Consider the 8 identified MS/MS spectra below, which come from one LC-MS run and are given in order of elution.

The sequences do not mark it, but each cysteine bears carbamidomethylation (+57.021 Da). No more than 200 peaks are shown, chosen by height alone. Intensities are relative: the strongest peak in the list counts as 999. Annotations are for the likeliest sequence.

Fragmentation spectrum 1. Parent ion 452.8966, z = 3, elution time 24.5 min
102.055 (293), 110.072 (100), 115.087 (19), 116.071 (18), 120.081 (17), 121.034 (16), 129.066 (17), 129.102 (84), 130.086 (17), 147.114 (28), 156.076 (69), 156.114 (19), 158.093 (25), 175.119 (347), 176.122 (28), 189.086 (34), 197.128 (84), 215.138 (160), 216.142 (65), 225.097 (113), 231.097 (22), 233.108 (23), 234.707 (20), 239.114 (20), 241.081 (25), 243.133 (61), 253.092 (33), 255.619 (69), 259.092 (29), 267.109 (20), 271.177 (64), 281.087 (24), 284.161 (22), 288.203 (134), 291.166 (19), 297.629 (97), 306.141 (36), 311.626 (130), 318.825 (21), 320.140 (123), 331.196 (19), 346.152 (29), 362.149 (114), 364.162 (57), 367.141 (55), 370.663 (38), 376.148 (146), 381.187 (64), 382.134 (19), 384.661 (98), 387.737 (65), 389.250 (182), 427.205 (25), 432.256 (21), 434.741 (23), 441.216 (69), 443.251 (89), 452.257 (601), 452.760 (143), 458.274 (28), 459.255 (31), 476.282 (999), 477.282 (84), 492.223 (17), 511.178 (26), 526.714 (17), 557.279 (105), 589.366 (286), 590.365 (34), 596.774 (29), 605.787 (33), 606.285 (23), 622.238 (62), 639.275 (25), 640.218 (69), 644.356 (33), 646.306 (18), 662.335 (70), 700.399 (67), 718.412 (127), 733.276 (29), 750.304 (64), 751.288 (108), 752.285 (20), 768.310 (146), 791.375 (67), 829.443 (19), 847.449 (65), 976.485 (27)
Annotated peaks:
ion	m/z
immonium E	102.055
a2	115.087
y1-H2O	129.102
y1-NH3	130.086
y1	147.114
y4-NH3	459.255
y4	476.282
y4 M+1	477.282
y5	589.366
y5 M+1	590.365
b6	639.275
y6-H2O	700.399
y6	718.412
b7-H2O	750.304
b7	768.310
Likeliest peptide: AAM(+15.99)YSVEITVEK
Confidence in the match: 90%
Close rivals: none in contention
Formula: C59H97N13O21S; Monoisotopic mass: 1355.6643 Da; Precursor error: +2.7 ppm; Neutral mass: 1355.668 Da; Residues whose order the peaks leave open: A1-V6, T9-E11

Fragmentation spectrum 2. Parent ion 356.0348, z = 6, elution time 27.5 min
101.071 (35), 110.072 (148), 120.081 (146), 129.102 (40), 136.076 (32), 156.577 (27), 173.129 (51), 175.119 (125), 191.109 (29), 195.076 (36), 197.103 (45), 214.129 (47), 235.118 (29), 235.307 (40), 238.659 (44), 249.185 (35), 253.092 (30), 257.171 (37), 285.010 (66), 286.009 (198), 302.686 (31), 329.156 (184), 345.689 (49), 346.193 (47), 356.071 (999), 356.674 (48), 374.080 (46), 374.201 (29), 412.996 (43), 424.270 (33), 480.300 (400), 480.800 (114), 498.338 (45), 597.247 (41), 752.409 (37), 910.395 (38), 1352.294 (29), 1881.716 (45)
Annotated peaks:
ion	m/z
immonium H	110.072
y1	175.119
b2-NH3	197.103
b2	214.129
PH internal	235.118
HD internal	253.092
b3	329.156
y8++	480.300
y8++ M+1	480.800
y4	498.338
Likeliest peptide: GRDPGALRPHDPAHRPLLR
Confidence in the match: 90%
Close rivals: none in contention
Formula: C92H151N35O24; Monoisotopic mass: 2130.1671 Da; Precursor error: -0.9 ppm; Neutral mass: 2130.165 Da; Residues whose order the peaks leave open: G1-R2, P4-D11, P12-R15, P16-L18

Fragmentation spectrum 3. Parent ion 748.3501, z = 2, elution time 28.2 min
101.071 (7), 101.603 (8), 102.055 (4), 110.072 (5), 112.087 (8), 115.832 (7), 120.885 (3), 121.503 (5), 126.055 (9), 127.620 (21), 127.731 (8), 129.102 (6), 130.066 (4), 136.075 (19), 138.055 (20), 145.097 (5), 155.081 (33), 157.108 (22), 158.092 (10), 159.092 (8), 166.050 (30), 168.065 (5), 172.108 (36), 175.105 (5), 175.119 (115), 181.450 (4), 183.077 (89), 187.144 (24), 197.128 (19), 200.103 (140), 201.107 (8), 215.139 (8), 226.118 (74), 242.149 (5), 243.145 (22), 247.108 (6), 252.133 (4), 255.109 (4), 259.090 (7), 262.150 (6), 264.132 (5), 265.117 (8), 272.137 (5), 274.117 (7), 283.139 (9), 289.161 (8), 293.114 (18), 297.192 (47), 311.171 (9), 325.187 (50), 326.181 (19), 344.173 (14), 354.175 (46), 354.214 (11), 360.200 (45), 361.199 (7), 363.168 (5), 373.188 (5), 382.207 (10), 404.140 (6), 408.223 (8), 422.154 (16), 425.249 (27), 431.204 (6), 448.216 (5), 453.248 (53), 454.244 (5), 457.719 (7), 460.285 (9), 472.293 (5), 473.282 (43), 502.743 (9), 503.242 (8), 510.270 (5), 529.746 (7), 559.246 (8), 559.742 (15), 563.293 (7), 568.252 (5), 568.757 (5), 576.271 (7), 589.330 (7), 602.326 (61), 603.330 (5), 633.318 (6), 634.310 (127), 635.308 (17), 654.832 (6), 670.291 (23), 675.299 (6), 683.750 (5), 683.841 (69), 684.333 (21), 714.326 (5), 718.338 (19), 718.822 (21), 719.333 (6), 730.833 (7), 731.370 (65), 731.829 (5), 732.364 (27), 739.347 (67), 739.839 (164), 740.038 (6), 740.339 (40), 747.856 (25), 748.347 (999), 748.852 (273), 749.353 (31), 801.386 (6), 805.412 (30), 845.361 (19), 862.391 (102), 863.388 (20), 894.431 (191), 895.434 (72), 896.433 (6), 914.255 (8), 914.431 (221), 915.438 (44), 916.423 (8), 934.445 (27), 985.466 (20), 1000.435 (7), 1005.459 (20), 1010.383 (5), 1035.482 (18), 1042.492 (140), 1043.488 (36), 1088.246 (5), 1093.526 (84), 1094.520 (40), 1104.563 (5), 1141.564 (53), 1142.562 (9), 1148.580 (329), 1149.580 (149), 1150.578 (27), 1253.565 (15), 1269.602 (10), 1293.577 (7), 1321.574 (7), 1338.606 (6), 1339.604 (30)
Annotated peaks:
ion	m/z
immonium Q	101.071
immonium H	110.072
immonium R-NH3	112.087
y1-H2O	157.108
y1-NH3	158.092
immonium W	159.092
y1	175.119
y2-NH3	344.173
y2	361.199
y3-NH3	431.204
b11-H2O++	559.246
b11-NH3++	559.742
b11++	568.252
b11++ M+1	568.757
b6	633.318
y4	634.310
y4 M+1	635.308
y12++	670.291
parent-H2O++	739.347
parent-NH3++	739.839
parent-NH3++ M+1	740.339
parent++	748.347
parent++ M+1	748.852
parent++ M+2	749.353
b9-NH3	845.361
b9	862.391
b9 M+1	863.388
y8	1000.435
b12	1321.574
y12	1339.604
Likeliest peptide: RPGGQHGGDWSWR
Confidence in the match: 99%
Close rivals: none in contention
Formula: C65H90N24O18; Monoisotopic mass: 1494.6865 Da; Precursor error: -0.6 ppm; Neutral mass: 1494.686 Da; Residues whose order the peaks leave open: P2-Q5, G7-D9, W10-S11

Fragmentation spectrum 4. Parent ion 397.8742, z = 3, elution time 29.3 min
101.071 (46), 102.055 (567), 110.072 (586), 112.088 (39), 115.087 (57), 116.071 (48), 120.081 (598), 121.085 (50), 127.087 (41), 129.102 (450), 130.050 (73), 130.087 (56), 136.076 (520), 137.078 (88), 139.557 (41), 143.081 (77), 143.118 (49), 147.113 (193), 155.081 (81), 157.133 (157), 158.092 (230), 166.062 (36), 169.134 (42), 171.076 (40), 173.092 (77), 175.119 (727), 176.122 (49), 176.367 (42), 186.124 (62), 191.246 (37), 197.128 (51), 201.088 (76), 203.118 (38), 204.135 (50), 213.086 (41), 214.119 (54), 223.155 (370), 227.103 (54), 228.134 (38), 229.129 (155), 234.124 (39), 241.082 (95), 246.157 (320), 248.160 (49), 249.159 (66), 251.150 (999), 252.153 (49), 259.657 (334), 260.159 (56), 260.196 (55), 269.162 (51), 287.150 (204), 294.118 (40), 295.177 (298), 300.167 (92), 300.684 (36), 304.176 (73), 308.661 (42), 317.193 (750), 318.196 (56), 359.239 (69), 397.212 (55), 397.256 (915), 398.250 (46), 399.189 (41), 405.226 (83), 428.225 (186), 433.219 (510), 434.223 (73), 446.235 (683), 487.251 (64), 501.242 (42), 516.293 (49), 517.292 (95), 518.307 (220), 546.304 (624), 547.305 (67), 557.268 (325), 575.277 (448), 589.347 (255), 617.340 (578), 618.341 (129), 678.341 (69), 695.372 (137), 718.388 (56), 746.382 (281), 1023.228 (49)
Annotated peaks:
ion	m/z
immonium E	102.055
immonium R-NH3	112.088
AA-CO internal	115.087
immonium F	120.081
immonium F M+1	121.085
AA internal	143.081
y1-NH3	158.092
AE-CO internal	173.092
y1	175.119
y1 M+1	176.122
AE internal	201.088
y2-NH3	229.129
y2	246.157
b2-NH3	287.150
y3-NH3	300.167
b2	304.176
y3	317.193
y3 M+1	318.196
a3	405.226
y4-H2O	428.225
b3	433.219
b3 M+1	434.223
y4	446.235
a4	518.307
b4	546.304
b4 M+1	547.305
y5-H2O	557.268
y5	575.277
a5	589.347
b5	617.340
b5 M+1	618.341
a6	718.388
b6	746.382
Likeliest peptide: FRELAEEAAR
Confidence in the match: 99%
Close rivals: none in contention
Formula: C51H82N16O17; Monoisotopic mass: 1190.6044 Da; Precursor error: -3.0 ppm; Neutral mass: 1190.601 Da; Residues whose order the peaks leave open: F1-R2

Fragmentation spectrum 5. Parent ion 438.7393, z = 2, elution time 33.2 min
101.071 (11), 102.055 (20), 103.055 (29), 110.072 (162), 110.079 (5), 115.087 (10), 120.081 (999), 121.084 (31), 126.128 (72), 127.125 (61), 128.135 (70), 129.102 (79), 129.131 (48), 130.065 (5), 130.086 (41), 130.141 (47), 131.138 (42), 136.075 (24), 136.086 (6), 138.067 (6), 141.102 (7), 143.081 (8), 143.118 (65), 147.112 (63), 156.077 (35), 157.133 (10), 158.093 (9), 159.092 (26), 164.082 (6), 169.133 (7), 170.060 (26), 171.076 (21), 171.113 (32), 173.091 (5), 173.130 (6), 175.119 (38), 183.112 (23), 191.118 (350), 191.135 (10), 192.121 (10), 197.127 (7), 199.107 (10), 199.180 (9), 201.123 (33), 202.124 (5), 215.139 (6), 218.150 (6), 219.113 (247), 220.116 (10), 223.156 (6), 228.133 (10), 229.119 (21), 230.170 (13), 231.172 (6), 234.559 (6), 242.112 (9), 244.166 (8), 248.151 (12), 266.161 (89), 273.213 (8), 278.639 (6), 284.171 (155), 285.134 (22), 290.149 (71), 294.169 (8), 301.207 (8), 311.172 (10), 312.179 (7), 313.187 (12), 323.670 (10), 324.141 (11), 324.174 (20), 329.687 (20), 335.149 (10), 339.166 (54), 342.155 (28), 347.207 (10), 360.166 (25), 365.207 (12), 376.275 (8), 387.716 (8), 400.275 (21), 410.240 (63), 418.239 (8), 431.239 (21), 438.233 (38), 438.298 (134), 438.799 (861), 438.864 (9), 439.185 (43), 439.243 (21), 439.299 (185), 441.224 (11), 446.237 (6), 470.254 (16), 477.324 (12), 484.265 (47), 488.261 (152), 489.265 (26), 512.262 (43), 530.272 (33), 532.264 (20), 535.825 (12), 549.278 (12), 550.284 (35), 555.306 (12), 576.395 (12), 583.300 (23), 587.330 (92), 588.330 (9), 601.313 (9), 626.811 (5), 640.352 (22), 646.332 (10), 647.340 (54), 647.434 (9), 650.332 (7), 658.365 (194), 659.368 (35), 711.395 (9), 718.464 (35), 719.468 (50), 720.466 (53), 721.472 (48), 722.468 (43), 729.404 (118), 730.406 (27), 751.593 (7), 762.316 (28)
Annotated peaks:
ion	m/z
immonium H	110.072
AA-CO internal	115.087
immonium F	120.081
immonium F M+1	121.084
y1-H2O	129.102
y1-NH3	130.086
AA internal	143.081
AV-CO internal	143.118
y1	147.112
AV internal	171.113
a2	191.118
a2 M+1	192.121
b2	219.113
b2 M+1	220.116
AVG internal	228.133
y2-H2O	266.161
y2	284.171
FH internal	285.134
b3	290.149
y5++	294.169
y6++	329.687
GFH internal	342.155
y7++	365.207
y3	431.239
VGFH internal	441.224
b5	446.237
y4-H2O	470.254
y4	488.261
y4 M+1	489.265
y5	587.330
y5 M+1	588.330
y6	658.365
y6 M+1	659.368
y7	729.404
y7 M+1	730.406
Likeliest peptide: FAAVGFHK
Confidence in the match: 99%
Close rivals: none in contention
Formula: C43H61N11O9; Monoisotopic mass: 875.4654 Da; Precursor error: -1.5 ppm; Neutral mass: 875.464 Da; Residues whose order the peaks leave open: none

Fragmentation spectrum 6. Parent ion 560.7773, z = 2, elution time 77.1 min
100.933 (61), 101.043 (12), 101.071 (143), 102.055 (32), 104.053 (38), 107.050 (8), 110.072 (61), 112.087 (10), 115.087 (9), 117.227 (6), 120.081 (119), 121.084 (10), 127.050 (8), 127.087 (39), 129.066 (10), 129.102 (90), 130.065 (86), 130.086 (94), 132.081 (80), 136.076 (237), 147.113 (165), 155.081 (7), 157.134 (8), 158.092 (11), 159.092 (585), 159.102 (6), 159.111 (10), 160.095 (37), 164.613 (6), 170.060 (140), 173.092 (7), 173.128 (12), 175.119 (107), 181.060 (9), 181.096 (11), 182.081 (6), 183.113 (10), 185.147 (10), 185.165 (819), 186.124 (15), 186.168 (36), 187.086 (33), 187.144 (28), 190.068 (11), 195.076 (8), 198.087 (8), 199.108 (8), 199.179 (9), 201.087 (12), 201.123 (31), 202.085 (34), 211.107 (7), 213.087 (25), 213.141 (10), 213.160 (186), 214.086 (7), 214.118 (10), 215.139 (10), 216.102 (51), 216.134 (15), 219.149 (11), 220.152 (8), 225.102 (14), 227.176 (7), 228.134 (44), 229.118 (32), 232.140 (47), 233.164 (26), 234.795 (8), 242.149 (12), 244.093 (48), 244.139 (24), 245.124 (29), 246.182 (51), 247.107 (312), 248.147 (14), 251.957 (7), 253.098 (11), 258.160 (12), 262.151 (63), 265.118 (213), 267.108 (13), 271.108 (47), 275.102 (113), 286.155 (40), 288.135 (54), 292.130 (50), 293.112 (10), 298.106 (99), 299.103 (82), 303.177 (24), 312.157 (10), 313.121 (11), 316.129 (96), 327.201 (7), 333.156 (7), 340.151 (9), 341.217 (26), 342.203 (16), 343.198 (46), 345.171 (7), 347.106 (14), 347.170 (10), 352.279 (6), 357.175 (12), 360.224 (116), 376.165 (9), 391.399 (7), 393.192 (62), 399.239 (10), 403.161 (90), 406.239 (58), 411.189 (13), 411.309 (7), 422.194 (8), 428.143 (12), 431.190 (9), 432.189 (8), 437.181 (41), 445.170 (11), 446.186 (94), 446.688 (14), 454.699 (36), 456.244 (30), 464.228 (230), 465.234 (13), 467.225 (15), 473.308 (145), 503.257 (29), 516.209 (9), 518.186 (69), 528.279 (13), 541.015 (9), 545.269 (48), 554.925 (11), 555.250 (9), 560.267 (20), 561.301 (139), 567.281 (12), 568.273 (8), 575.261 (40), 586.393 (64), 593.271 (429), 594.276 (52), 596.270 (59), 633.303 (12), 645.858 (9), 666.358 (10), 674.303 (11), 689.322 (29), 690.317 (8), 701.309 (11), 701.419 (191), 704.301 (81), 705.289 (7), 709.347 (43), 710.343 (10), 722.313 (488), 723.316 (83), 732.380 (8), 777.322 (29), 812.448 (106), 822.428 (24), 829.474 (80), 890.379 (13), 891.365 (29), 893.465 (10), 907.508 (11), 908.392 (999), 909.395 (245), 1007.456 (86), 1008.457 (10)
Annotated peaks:
ion	m/z
immonium E	102.055
immonium M	104.053
immonium R-NH3	112.087
y1-NH3	158.092
immonium W	159.092
immonium W M+1	160.095
EA-CO internal	173.092
y1	175.119
a2	185.165
a2 M+1	186.168
EA internal	201.087
b2	213.160
y2-H2O	244.139
y2-NH3	245.124
VW-CO internal	258.160
y2	262.151
VW internal	286.155
y5-H2O++	288.135
WE internal	316.129
y3-NH3	376.165
y3	393.192
b3	399.239
WEE internal	445.170
y7-NH3++	446.186
y7-NH3++ M+1	446.688
y7++	454.699
y4	464.228
y4 M+1	465.234
WEEA internal	516.209
b4	528.279
y5-H2O	575.261
y5	593.271
y5 M+1	594.276
y6-H2O	704.301
y6-NH3	705.289
y6	722.313
y6 M+1	723.316
y7-H2O	890.379
y7-NH3	891.365
y7	908.392
y7 M+1	909.395
y8	1007.456
y8 M+1	1008.457
Likeliest peptide: LVWEEAMSR
Confidence in the match: 99%
Close rivals: none in contention
Formula: C49H77N13O15S; Monoisotopic mass: 1119.5383 Da; Precursor error: +1.6 ppm; Neutral mass: 1119.540 Da; Residues whose order the peaks leave open: none
Probable second peptide in the scan: EYQDLLNVK/2 at m/z 561.30, with y1 147.113, y2 246.182, b2 293.112, y3 360.224, y4 473.308, y5 586.393, y6 701.419, y7 829.474

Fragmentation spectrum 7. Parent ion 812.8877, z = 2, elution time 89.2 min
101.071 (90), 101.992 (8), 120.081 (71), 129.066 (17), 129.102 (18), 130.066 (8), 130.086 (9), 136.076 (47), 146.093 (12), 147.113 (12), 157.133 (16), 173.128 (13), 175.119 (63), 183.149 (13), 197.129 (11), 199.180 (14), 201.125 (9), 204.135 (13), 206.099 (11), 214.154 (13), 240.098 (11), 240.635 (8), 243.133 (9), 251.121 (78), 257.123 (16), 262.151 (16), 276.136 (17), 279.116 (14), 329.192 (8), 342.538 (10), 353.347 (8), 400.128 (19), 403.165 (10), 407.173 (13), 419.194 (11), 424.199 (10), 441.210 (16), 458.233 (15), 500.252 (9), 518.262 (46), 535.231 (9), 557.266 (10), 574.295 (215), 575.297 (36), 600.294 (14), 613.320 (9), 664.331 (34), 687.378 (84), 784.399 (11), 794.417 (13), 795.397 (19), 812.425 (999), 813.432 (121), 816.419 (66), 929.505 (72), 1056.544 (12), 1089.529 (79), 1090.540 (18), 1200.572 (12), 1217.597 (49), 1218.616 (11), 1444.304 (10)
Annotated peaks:
ion	m/z
immonium Q	101.071
immonium F	120.081
y1	175.119
LE internal	243.133
a2	251.121
QQ internal	257.123
y2	262.151
FQ internal	276.136
b2	279.116
CLE internal	403.165
b3	407.173
b4	535.231
y5-NH3	557.266
y5	574.295
y5 M+1	575.297
y10-H2O++	600.294
y11-H2O++	664.331
y6	687.378
y7	816.419
y8	929.505
y9	1089.529
y9 M+1	1090.540
y10-NH3	1200.572
y10	1217.597
Likeliest peptide: MFQQCLELPSQSR selected as M+1
Confidence in the match: 90%
Close rivals: none in contention
Formula: C68H110N20O22S2; Monoisotopic mass: 1622.7545 Da; Neutral mass: 1623.761 Da (M+1 peak); Residues whose order the peaks leave open: M1-F2, P9-Q11

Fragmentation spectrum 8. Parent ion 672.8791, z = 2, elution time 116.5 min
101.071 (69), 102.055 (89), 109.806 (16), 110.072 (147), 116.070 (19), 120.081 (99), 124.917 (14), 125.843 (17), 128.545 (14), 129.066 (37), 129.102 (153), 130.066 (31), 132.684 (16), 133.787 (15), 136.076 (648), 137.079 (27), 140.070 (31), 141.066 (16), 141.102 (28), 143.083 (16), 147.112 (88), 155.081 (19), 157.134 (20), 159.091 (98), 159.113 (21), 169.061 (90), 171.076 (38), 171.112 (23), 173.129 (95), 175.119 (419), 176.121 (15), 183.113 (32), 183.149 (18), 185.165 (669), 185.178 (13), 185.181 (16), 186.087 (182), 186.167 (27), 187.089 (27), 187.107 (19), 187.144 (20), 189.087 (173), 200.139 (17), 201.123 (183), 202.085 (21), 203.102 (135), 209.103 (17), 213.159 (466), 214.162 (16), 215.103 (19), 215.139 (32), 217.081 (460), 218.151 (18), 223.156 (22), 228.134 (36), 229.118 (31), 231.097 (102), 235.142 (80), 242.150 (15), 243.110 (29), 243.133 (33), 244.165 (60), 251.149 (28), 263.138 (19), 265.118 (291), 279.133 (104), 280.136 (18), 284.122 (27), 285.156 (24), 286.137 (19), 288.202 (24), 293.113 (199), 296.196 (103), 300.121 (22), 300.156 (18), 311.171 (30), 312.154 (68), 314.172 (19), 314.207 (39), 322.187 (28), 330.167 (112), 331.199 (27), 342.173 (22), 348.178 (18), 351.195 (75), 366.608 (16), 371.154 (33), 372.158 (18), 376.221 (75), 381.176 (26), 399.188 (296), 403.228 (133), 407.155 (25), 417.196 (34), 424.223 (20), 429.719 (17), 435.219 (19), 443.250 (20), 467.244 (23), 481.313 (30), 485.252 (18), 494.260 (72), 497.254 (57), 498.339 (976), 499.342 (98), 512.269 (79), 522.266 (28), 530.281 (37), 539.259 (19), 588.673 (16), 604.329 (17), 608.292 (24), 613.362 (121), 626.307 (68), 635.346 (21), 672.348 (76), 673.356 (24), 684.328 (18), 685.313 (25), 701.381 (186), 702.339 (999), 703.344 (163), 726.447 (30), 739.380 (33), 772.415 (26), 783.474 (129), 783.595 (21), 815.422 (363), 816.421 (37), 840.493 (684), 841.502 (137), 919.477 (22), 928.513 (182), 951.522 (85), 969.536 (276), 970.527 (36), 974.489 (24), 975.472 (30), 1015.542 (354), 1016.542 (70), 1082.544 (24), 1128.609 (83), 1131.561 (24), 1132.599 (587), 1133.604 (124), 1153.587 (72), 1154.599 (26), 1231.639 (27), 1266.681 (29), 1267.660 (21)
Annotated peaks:
ion	m/z
immonium E	102.055
immonium Y	136.076
immonium Y M+1	137.079
GI internal	171.112
y1	175.119
y1 M+1	176.121
a2	185.165
ID-CO internal	201.123
b2	213.159
b2 M+1	214.162
GGI internal	228.134
ID internal	229.118
VY-CO internal	235.142
VY internal	263.138
YE-CO internal	265.118
GID internal	286.137
y2	288.202
YE internal	293.113
b3	376.221
YEGG internal	407.155
y4-NH3	481.313
y4	498.339
y4 M+1	499.342
y5	613.362
y6	726.447
y7	783.474
y8	840.493
y8 M+1	841.502
y9-H2O	951.522
y9	969.536
y10	1132.599
y10 M+1	1133.604
Likeliest peptide: IVYEGGIDPILR
Confidence in the match: 99%
Close rivals: none in contention
Formula: C62H101N15O18; Monoisotopic mass: 1343.7449 Da; Precursor error: -0.9 ppm; Neutral mass: 1343.744 Da; Residues whose order the peaks leave open: I1-V2, P9-I10
Probable second peptide in the scan: SEISLLPSDIDR/2 at m/z 672.85, with b2 217.081, b3 330.167, y3 403.228, b4 417.196, b5 530.281, y6 702.339, y7 815.422, y8 928.513, y9 1015.542

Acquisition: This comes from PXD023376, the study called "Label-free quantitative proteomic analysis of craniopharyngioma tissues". Sample from Homo sapiens. Frozen tumor tissue digested with trypsin; label-free nanoLC-MS/MS on Ultimate 3000 RSLC with EASY-Spray C18 50 cm column coupled to Q Exactive Plus, data-dependent top-15 HCD acquisition. Sample details: material: tumor tissue; clinical group: papillary craniopharyngioma. The peptides result from digestion with trypsin. Instrument: Q Exactive Plus (fragmentation by HCD).